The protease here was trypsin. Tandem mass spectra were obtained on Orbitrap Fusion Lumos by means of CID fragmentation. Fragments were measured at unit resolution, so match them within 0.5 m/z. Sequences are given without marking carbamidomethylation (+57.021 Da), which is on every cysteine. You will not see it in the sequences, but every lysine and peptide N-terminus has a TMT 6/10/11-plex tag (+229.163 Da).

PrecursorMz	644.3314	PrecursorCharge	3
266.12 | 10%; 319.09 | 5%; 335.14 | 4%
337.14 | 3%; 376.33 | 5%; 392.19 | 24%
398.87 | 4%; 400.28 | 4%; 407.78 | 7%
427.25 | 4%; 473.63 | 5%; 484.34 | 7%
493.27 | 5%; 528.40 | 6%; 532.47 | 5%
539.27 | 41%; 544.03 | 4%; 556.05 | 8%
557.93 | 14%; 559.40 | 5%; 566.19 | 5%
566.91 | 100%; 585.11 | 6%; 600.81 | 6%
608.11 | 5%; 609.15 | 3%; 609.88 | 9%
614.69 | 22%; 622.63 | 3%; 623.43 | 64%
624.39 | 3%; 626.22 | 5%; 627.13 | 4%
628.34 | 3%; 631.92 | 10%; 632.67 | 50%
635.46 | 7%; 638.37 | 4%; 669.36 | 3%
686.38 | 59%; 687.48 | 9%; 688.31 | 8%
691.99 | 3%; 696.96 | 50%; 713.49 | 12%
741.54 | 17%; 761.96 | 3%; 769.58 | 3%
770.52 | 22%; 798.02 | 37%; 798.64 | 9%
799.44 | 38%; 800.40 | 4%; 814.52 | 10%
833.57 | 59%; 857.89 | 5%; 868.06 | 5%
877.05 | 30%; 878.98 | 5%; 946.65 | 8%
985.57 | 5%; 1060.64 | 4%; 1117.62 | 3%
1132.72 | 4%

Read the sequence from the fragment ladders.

Precursor m/z 644.3314, charge 3+, neutral mass 1929.972 Da.

Starting from water plus a proton (19.018), the y series reads from the C-terminus:
y2 335.14: +316.12 = possibly C(+57.02) + R
y3 392.19: +57.05 = G
y4 539.27: +147.08 = F
y5 686.38: +147.11 = F
y6 799.44: +113.06 = L/I
y7 946.65: +147.21 = F
y8 1060.64: +113.99 = N
y9 1117.62: +56.98 = G
Delta (MH+ - last y): 813.36 = residues left unassigned

b series, read from the N-terminus, beginning at a proton (1.007):
b2 400.28: +399.27 = possibly A + V, or G + L/I, after taking off the terminal +229.16
b3 528.40: +128.12 = Q
b5 713.49: +185.09 = possibly A + N, or G + Q
b6 814.52: +101.03 = T
b8 985.57: +171.05 = possibly G + N
b9 1132.72: +147.15 = F

Combined: {399.27}Q{185.09}TGNFLFFG{316.12}. These steps give only the mass of each gap. Any L could be I.

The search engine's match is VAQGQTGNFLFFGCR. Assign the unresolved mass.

399.27: [+229.1629]-VA, 399.268 by calculation
185.09: GQ, 185.080 by calculation
316.12: C[+57.0215]R, 316.132 by calculation
Peptide mass: 1929.972 Da (calculated).

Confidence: 99%
Assigned peaks:
y2: 335.14
y3: 392.19
y4: 539.27
y5: 686.38
y6: 799.44
y7: 946.65
y8: 1060.64
y9: 1117.62
y9^2: 559.40
y10^2: 609.88
b2: 400.28
b3: 528.40
b5: 713.49
b6: 814.52
b8: 985.57
b8^2: 493.27
b9: 1132.72
b9^2: 566.91
b10^2: 623.43
b11^2: 696.96
b12^2: 770.52
b14^2: 878.98
y5-17: 669.36
b8-18^2: 484.34
b9-18^2: 557.93
b10-18^2: 614.69
y5 M+1: 687.48
y6 M+1: 800.40